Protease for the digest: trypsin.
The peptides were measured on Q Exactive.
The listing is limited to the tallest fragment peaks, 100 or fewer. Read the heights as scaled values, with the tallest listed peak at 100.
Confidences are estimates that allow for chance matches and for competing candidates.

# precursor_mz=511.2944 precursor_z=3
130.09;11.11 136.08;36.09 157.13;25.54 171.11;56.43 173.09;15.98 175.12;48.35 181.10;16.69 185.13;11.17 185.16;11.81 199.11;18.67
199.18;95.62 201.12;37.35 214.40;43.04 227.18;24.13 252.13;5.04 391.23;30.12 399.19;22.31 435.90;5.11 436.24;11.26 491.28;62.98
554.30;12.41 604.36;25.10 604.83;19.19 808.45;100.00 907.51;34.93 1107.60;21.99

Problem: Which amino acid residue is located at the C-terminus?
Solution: It is arginine (R).

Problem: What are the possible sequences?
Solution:
#1 LLPTAEVGFLGMKR [99%]

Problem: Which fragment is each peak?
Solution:
171.11	internal LG
173.09	internal TA
175.12	y1+
181.10	internal PT-H2O
199.11	internal PT
199.18	a2+
227.18	b2+
399.19	internal PTAE
435.90	y12+++
491.28	y4+
554.30	y10++
604.36	y5+
604.83	y11++
808.45	y7+
907.51	y8+
1107.60	y10+